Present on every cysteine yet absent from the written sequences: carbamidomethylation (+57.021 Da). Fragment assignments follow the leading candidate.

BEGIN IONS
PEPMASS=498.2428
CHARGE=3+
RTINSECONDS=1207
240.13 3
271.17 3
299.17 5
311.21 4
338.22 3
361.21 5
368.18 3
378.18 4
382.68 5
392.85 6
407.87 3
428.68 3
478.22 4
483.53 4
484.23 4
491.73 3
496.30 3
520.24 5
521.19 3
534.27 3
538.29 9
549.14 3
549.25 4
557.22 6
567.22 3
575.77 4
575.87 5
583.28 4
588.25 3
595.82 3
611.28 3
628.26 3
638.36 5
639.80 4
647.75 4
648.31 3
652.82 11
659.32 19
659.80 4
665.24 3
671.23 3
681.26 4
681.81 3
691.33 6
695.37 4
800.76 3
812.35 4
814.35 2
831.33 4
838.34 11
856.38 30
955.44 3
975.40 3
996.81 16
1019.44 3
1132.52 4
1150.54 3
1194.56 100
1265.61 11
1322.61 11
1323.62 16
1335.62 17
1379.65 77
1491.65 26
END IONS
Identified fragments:
b(4) 299.17
y(3) 361.21
y(8)²⁺ 428.68
y(9)²⁺ 478.22
b(7) 538.29
y(11)²⁺ 549.25
y(14)-H2O²⁺ 652.82
y(15)-NH3²⁺ 681.81
y(8)-H2O 838.34
y(8) 856.38
y(9) 955.44
b(13) 1132.52
y(12) 1194.56
y(13) 1265.61
y(14) 1322.61
y(14)+i 1323.62
y(15) 1379.65
Peptide: LGGAPAAVPSATDSVR with an aluminium ion in place of three protons (+23.958 Da) (unlocalised)
Probability: 90%
Protein match: Adenylate kinase (ADK1, A0A9W4UA43); Position in protein: 101-116; Taxon: Periconia digitata; Neutral mass: 1491.707 Da

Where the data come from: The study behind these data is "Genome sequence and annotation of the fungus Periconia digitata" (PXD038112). Derived from Periconia digitata. The sample: strain: Y3 (CNCM I-4278); material: mycelium. Digest: trypsin. Spectra were acquired on timsTOF Pro.